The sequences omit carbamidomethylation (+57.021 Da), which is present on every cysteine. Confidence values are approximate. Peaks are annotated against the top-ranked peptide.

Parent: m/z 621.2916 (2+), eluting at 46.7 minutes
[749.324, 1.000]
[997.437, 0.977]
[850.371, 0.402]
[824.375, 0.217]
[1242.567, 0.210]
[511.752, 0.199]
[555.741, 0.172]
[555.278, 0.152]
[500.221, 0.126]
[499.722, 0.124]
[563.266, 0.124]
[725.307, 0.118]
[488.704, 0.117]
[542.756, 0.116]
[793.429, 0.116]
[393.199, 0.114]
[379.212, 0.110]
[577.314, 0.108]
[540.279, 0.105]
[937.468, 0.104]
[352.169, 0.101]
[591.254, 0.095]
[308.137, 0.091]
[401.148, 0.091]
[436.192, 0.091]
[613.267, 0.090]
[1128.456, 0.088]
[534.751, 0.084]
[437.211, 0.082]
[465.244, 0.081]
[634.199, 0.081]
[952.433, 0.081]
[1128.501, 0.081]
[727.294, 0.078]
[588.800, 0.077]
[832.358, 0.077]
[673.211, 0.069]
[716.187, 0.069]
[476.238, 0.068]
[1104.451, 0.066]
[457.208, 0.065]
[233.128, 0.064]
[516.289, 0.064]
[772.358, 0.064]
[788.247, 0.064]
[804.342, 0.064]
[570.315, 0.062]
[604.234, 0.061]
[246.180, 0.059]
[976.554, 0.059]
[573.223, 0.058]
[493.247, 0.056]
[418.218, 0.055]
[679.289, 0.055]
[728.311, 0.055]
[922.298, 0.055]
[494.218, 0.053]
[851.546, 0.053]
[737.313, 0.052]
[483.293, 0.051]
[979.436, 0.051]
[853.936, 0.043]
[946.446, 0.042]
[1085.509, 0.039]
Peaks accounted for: 563.266 y4+ | 749.324 y6+ +EG | 850.371 y7+ +T | 997.437 y8+ +F | 493.247 b4+ | 832.358 y7-H2O+ | 979.436 y8-H2O+ | 555.741 y9-H2O++
Candidate sequences:
* LMFTEGCVER (prob. 0.90)
PTMs: only the fixed ones | Chemical formula: C52H84N14O17S2 | Theoretical neutral mass: 1240.5580 Da | Precursor error: +8.5 ppm | Explained intensity: 37% | Species: Flavobacterium johnsoniae | Order not shown by the fragments: L1-M2, E5-G6, C7-R10

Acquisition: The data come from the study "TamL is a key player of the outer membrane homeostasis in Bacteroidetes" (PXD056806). The sample analysed here came from Flavobacterium johnsoniae. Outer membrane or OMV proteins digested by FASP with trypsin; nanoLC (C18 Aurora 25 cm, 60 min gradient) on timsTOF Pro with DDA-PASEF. Experimental condition: medium: CYE medium. The proteins were cleaved with trypsin. Mass spectrometer: timsTOF Pro.